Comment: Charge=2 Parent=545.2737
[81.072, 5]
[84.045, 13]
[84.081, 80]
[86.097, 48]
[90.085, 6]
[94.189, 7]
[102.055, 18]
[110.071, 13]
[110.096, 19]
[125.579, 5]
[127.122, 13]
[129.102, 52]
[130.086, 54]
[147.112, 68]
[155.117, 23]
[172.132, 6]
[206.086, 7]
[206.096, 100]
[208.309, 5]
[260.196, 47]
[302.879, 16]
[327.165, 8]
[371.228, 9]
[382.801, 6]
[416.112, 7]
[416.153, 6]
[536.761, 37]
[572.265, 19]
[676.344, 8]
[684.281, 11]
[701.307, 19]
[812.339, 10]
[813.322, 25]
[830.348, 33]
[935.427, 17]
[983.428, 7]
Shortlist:
1. (+26.02)-KGDSSAEELK	probable, 90%
PTMs: an acetaldehyde adduct on the N-terminus; Calculated mass: 1088.5350 Da; Error: -1.9 ppm; Backbone bonds with an ion: 7 of 9; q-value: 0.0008; Source protein: Large ribosomal subunit protein eL13 (Rpl13, P47963); Position in protein: 136-145; Species: Mus musculus
Peak annotations: 84.045 is immonium E-H2O | 84.081 is immonium K-NH3 | 86.097 is immonium L/I | 102.055 is immonium E | 127.122 is a1 | 129.102 is y1-H2O | 130.086 is y1-NH3 | 147.112 is y1 | 155.117 is b1 | 260.196 is y2 | 327.165 is b3 | 371.228 is y3-H2O | 536.761 is parent-NH3++ | 572.265 is b6 | 676.344 is y6 | 684.281 is b7-NH3 | 701.307 is b7 | 812.339 is b8-H2O | 813.322 is b8-NH3 | 830.348 is b8 | 935.427 is y9

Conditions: Origin (species): Mus musculus. Conditions of this sample: genotype: wild type; treatment: anti-MCCA antibody pull-down. Digest: trypsin. Acquisition: HCD on Q Exactive.